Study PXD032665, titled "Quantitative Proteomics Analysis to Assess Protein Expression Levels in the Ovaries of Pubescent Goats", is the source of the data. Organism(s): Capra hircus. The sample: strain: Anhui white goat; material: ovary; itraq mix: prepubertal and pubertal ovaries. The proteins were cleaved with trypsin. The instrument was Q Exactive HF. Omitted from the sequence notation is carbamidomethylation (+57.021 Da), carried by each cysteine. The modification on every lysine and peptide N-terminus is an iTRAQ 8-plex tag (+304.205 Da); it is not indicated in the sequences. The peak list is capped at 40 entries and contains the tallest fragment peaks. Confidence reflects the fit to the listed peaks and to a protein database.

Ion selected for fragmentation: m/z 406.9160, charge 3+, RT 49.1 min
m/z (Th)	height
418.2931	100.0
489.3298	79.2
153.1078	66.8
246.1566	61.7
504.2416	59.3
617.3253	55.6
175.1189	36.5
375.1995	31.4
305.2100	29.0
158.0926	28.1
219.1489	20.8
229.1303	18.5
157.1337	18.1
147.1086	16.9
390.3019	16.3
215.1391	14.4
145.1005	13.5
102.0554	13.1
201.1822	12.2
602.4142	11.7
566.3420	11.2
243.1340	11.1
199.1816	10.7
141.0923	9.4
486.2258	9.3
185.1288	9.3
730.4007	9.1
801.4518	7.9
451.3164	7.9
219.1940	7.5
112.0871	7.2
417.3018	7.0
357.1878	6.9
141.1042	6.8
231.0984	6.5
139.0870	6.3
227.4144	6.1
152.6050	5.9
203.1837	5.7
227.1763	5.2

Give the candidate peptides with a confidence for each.
IALLEEAR (almost certain, 99%)

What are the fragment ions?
[(102.0554, "imm. E"), (112.0871, "imm. R-NH3"), (157.1337, "int(AL-CO)"), (158.0926, "y(1)-NH3"), (175.1189, "y(1)"), (185.1288, "int(AL)"), (199.1816, "int(LL-CO)"), (215.1391, "int(LE-CO)"), (227.1763, "int(LL)"), (229.1303, "y(2)-NH3"), (243.1340, "int(LE)"), (246.1566, "y(2)"), (305.2100, "whole tag"), (357.1878, "y(3)-H2O"), (375.1995, "y(3)"), (390.3019, "a(1)"), (418.2931, "b(1)"), (486.2258, "y(4)-H2O"), (489.3298, "b(2)"), (504.2416, "y(4)"), (602.4142, "b(3)"), (617.3253, "y(5)"), (730.4007, "y(6)"), (801.4518, "y(7)")]

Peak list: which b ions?
b1, b2 and b3.